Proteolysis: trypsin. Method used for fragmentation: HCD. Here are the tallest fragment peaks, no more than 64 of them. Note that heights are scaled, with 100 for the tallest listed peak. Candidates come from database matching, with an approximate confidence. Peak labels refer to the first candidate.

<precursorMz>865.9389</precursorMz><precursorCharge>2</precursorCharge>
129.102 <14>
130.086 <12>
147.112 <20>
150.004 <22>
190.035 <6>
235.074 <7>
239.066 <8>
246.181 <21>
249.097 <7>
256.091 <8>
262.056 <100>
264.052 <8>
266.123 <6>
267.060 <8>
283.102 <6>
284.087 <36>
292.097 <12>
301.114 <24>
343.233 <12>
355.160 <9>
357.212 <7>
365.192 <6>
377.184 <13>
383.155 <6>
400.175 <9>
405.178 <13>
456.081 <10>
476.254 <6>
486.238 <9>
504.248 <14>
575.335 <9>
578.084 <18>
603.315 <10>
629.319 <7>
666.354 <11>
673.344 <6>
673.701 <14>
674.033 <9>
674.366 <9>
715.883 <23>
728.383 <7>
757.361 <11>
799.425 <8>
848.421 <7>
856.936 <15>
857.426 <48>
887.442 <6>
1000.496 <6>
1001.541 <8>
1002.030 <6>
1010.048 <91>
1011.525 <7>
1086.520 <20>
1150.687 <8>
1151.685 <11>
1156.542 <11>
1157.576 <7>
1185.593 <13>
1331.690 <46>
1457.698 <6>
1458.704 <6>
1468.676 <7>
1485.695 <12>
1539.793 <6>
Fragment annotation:
ion	m/z
y1-H2O	129.10
y1-NH3	130.09
y1	147.11
y2	246.18
b2-H2O	283.10
b2-NH3	284.09
b2	301.11
y3-H2O	357.21
y7-H2O++	365.19
b3-NH3	383.16
y5	575.34
y12++	666.35
y6-NH3	673.34
y13++	715.88
p-H2O++	856.94
p-NH3++	857.43
b7	887.44
b10	1156.54
y12	1331.69
a13	1457.70
a13 iso1	1458.70
b13-NH3	1468.68
b13	1485.70
Proposed sequence: QD[+57.0215]VPSFRPGDTVEVK, very weak, 25% / [+57.0215]-QDVPSFRPGDTVEVK, very weak, 10% / other, moderate, 65%
Precursor neutral mass: 1729.863 Da